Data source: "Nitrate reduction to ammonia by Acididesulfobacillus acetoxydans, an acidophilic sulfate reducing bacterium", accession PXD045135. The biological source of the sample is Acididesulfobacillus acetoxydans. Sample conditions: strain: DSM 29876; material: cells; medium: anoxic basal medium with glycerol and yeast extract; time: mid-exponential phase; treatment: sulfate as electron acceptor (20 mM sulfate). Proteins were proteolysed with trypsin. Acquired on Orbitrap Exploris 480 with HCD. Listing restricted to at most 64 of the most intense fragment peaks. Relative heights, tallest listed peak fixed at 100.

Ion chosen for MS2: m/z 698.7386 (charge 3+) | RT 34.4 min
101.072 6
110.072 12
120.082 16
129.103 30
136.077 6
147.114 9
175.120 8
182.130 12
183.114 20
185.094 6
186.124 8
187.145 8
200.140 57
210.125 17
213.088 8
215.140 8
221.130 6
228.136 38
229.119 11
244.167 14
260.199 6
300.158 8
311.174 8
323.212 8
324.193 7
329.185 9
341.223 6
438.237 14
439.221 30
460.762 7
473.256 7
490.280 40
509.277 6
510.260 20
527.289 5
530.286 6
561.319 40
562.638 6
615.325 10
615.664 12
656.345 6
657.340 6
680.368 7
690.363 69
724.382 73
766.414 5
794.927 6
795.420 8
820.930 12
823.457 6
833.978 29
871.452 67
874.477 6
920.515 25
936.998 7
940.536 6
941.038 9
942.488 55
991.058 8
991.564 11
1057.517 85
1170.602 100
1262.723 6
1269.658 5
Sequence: ITNVPAHVFKIMELSGLPK [very high]
Calculated monoisotopic mass: 2093.1707 Da | Error: +11.1 ppm | Bond coverage: 9 of 18 | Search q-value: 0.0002 | Species: Acididesulfobacillus acetoxydans | Residues the ladder does not order: P5-V8, K10-I11, M12-L17
Peak identities: y1 +K 147.11; y2 +P 244.17; y8 874.48; y11 +FKI 1262.72; y15++ 833.98; y17++ +NV 940.54; y18++ +T 991.06; b2 +IT 215.14; b3 +N 329.19; b9++ 490.28; y1-H2O 129.10; b3-H2O 311.17; a2 187.15; immonium H 110.07; immonium F 120.08; y17++ M+1 941.04; y18++ M+1 991.56
Probable second peptide in the scan: QVIDAFYAPFAR (2+), giving y1 175.12; b2 228.14; b3 341.22; b5 527.29; y5 561.32; y6 724.38; y7 871.45; y8 942.49; y9 1057.52; y10 1170.60